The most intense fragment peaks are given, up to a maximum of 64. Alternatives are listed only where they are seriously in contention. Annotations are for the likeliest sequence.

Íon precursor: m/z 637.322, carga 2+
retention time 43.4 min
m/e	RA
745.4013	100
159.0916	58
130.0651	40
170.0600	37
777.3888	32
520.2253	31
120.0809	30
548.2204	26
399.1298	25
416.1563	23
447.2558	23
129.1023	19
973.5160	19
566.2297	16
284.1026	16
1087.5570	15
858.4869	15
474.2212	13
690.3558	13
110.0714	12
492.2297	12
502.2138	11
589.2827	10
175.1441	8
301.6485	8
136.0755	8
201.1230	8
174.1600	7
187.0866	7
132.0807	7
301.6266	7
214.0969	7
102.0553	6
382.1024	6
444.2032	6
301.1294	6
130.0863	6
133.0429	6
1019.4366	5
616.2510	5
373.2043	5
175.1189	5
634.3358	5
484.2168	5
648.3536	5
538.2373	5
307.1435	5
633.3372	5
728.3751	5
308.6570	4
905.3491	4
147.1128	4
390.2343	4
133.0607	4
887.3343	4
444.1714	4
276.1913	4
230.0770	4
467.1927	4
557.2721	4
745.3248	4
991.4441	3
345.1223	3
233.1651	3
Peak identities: 175.1189 is y1 | 648.3536 is y5 | 745.4013 is y6 | 373.2043 is y6++ | 858.4869 is y7 | 973.5160 is y8 | 1087.5570 is y9 | 301.1294 is b2 | 416.1563 is b3 | 728.3751 is y6-NH3 | 284.1026 is b2-NH3 | 399.1298 is b3-NH3 | 345.1223 is internal PC[Carbamidomethyl]S | 133.0429 is immonium C(cam) | 159.0916 is immonium W
Rank 1: WNDIPC[Carbamidomethyl]SLLR
Estimated confidence: 99%
Modified residues: carbamidomethylation on C6
Calculated mass: 1272.6285 Da
Share of listed intensity explained: 38%

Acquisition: The specimen is from Xenopus laevis. Sample conditions: material: calvaria bone (frontoparietal); time: stage NF60 (metamorphic tadpole). Digestion of the proteins employed trypsin. Spectra were recorded on Q Exactive HF-X using HCD fragmentation.